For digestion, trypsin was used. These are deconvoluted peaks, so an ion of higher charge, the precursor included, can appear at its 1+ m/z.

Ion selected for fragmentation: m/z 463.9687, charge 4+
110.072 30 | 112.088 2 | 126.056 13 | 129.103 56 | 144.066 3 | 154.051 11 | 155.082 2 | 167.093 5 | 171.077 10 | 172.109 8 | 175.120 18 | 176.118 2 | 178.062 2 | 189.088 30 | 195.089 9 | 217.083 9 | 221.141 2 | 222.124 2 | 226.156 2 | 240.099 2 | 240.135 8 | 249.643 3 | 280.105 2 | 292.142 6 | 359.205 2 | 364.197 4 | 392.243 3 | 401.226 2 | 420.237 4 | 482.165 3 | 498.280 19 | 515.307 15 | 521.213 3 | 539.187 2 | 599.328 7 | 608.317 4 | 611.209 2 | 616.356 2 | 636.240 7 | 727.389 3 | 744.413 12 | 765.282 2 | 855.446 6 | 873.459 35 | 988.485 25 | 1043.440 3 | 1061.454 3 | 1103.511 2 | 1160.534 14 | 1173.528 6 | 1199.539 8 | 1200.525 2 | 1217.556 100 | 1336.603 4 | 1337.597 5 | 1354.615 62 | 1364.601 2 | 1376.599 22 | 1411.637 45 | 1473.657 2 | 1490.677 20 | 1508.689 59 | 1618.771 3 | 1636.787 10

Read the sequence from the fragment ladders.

The neutral mass calculated from the precursor m/z 463.9687 and charge 4+ is 1851.846 Da.

We read the y series from the C-terminus, starting from water plus a proton (19.018):
y1 175.120: +156.102 = R
y ion 515.307: +340.187 = an unassigned stretch
y ion 616.356: +101.049 = T
y ion 744.413: +128.057 = Q
y ion 873.459: +129.046 = E
y ion 988.485: +115.026 = D
y ion 1103.511: +115.026 = D
y ion 1160.534: +57.023 = G
y ion 1217.556: +57.022 = G
y ion 1354.615: +137.059 = H
y ion 1411.637: +57.022 = G
y ion 1508.689: +97.052 = P
y ion 1636.787: +128.098 = K
Beyond the last y ion, up to the whole peptide (MH+): 216.07 = a gap that fits D + T, or E + S (order open)

The steps fix (216.07 Da)KPGHGGDDEQT(340.187 Da)R, where a mass stands for residues that they leave open.

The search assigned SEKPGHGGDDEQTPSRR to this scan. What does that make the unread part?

216.07: SE, 216.075 by calculation
340.187: PSR, 340.186 by calculation
Its calculated mass is 1851.846 Da, and the precursor gives 1851.846.

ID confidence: very strong, 99%
Fragment ions: 175.120 [y1], 515.307 [y4], 616.356 [y5], 744.413 [y6], 873.459 [y7], 988.485 [y8], 1103.511 [y9], 1160.534 [y10], 1217.556 [y11], 1354.615 [y12], 1411.637 [y13], 1508.689 [y14], 1636.787 [y15], 217.083 [b2], 401.226 [y3-17], 498.280 [y4-17], 249.643 [y4-17^2+], 599.328 [y5-17], 727.389 [y6-17], 364.197 [y6-17^2+], 855.446 [y7-18], 1199.539 [y11-18], 1200.525 [y11-17], 1336.603 [y12-18], 1337.597 [y12-17], 1490.677 [y14-18], 1618.771 [y15-18], 189.088 [a2], 155.082 [PG internal], 167.093 [GH-28 internal], 195.089 [GH internal], 226.156 [KP internal], 292.142 [PGH internal], 420.237 [KPGH internal], 521.213 [PGHGGD internal], 110.072 [imm H], 112.088 [imm R-17]